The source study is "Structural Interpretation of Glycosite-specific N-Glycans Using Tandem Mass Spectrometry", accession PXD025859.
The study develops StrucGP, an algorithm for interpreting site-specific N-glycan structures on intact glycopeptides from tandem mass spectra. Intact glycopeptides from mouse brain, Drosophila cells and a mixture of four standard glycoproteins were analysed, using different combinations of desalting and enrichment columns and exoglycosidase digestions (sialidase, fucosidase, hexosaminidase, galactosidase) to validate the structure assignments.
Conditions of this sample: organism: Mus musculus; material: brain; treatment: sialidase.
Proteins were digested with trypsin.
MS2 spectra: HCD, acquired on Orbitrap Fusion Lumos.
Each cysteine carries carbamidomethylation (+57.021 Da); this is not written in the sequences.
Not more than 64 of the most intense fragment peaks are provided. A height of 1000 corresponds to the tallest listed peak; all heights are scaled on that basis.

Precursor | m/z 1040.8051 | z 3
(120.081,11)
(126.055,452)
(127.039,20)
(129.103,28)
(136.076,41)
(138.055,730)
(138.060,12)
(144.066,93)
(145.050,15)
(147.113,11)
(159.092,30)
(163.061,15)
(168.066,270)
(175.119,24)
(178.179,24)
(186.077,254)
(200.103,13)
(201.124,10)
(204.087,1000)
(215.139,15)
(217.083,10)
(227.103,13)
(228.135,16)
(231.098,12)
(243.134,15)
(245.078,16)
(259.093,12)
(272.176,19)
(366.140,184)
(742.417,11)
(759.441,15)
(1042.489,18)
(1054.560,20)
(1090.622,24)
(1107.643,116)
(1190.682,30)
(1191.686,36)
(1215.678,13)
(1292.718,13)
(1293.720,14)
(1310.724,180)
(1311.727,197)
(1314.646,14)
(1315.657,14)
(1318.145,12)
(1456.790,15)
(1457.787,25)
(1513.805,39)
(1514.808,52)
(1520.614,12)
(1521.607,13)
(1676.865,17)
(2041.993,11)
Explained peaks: 147.113 (y1+), 759.441 (b7+), 129.103 (y1-H2O+), 742.417 (b7-NH3+), 138.055 (ox HexNAc fragment), 144.066 (ox HexNAc fragment), 168.066 (ox HexNAc-2H2O), 186.077 (ox HexNAc-H2O), 204.087 (ox HexNAc), 366.140 (ox HexHexNAc), 1107.643 (Y0+), 1310.724 (Y1+), 1456.790 (Y1+Fuc+), 1513.805 (Y2+), 215.139 (int LT), 120.081 (immonium F), 1311.727 (Y1+ M+1), 1457.787 (Y1+Fuc+ M+1), 1514.808 (Y2+ M+1)
Rank 1: VLTLAN(+2012.75)FTTK, probability 0.90
PTMs: an N-glycan of composition HexNAc6Hex4Fuc1 on N6; Molecular formula: C129H214N18O69; From protein: Thy-1 membrane glycoprotein (Thy1, P01831); Protein positions: 89-98; Protein's organism: Mus musculus; Precursor neutral mass: 3119.393 Da